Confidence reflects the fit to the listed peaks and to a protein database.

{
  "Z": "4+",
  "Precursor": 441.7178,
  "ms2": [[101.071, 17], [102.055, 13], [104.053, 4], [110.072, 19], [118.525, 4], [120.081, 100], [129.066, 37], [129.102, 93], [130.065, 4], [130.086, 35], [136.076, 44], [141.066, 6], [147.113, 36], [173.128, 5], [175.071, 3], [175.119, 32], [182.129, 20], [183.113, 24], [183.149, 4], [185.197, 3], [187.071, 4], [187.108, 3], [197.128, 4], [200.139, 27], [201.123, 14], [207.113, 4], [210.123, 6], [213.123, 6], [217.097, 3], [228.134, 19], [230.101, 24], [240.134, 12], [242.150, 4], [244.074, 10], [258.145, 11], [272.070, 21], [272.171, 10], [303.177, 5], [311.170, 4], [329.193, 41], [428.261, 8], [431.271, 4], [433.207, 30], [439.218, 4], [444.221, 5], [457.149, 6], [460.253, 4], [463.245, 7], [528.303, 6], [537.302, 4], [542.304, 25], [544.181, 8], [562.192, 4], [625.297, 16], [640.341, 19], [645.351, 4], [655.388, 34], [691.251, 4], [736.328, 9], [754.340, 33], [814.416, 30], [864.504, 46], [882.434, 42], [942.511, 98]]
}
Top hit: QC[Carbamidomethyl]ADSFIPREEQRK [90%]
Modified residues: carbamidomethylation on C2
Chemical formula: C73H118N24O25S
Theoretical neutral mass: 1762.8421 Da
Mass error: +0.0 ppm
Explained intensity: 41%
Measured neutral mass: 1762.842 Da
Residues the ladder does not order: Q1-D4, P8-E11, Q12-R13
Ions assigned: imm F (120.081), y7 (942.511), y1-H2O (129.102), y1 (147.113), y1-NH3 (130.086), y4-H2O (542.304), b2-NH3 (272.070), a1 (101.071), imm E (102.055), b5-H2O (544.181), y7-NH3++ (463.245), y8++ (528.303), b4-H2O (457.149), b5 (562.192), y3 (431.271), y10++ (645.351), b6-H2O (691.251)

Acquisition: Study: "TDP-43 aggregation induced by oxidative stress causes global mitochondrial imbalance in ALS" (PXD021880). The biological source of the sample is Mus musculus. The proteins underwent trypsin digestion. For these measurements the instrument was Q Exactive HF. Where isotope peaks gave a fragment's charge, it was converted to its singly charged m/z.